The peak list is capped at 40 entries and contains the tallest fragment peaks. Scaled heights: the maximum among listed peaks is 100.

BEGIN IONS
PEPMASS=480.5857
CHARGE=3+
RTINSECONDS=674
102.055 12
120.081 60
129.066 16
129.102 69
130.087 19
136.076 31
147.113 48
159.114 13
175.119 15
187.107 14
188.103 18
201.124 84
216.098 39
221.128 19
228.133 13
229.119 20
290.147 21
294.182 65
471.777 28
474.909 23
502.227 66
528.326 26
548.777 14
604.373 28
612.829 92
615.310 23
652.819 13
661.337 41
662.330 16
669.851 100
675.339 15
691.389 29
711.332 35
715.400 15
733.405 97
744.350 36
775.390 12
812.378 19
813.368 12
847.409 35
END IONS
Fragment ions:
147.113: y_1
528.326: y_4
691.389: y_5
612.829: y_9^2
669.851: y_10^2
216.098: b_2
129.102: y_1-H2O
130.087: y_1-NH3
661.337: y_10-NH3^2
188.103: a_2
474.909: prec-NH3^3
102.055: immonium E
120.081: immonium F
136.076: immonium Y
Sequences that fit:
#1 TNTRFEYQRPK (secure, 99%)
Modified residues: none; Formula: C63H98N20O19; Monoisotopic mass: 1438.7317 Da; Explained intensity: 45%; Backbone bonds with an ion: 5 of 10; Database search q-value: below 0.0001; Protein match: Flavin reductase domain protein FMN-binding protein (Celly_3163, F0RE25); Observed mass: 1438.735 Da

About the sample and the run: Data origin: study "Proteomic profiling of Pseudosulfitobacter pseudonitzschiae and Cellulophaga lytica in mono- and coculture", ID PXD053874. The study covers Cellulophaga lytica and Pseudosulfitobacter pseudonitzschiae. Sample conditions: material: cells from agar colonies; medium: RMAR agar (1.2% agar). Protease: trypsin. Fragment spectra were generated by HCD and measured on Orbitrap Exploris 480.